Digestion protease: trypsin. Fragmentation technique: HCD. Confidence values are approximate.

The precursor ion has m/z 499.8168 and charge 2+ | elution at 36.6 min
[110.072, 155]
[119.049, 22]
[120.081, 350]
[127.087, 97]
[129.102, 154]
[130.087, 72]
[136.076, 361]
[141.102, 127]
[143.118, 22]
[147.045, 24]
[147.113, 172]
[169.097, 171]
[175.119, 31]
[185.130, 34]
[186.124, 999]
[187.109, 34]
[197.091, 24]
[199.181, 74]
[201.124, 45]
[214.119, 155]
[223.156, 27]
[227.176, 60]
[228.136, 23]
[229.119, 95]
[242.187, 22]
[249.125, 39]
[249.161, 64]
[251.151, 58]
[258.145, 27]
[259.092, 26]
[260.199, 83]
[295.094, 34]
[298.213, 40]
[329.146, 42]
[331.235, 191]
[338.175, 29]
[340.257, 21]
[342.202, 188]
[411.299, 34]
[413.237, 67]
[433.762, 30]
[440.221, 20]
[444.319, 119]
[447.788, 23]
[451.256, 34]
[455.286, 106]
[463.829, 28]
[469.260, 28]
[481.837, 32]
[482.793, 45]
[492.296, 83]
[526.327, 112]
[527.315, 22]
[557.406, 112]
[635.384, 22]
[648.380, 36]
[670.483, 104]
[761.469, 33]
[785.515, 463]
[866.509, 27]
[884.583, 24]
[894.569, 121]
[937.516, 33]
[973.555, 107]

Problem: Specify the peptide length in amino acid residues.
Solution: Residue count: 9.

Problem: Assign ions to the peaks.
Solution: 147.113 [y1+]; 260.199 [y2+]; 331.235 [y3+]; 444.319 [y4+]; 557.406 [y5+]; 670.483 [y6+]; 785.515 [y7+]; 884.583 [y8+]; 214.119 [b2+]; 329.146 [b3+]; 129.102 [y1-H2O+]; 130.087 [y1-NH3+]; 242.187 [y2-H2O+]; 197.091 [b2-NH3+]; 186.124 [a2+]; 185.130 [int(IA)]; 199.181 [int(LL-CO)]; 201.124 [int(DL-CO)]; 227.176 [int(LL)]; 229.119 [int(DL)]; 298.213 [int(LIA)]; 342.202 [int(DLL)]; 411.299 [int(LLIA)]; 455.286 [int(DLLI)]

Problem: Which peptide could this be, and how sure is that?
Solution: NVDLLIALK, very strong, 99%
Probable second peptide in the scan: LYLHPDIGVGFLR, 3+, precursor 500.62. Ions: 175.119 [y1+]; 492.296 [y4+]; 648.380 [y6+]; 761.469 [y7+]; 973.555 [y9+]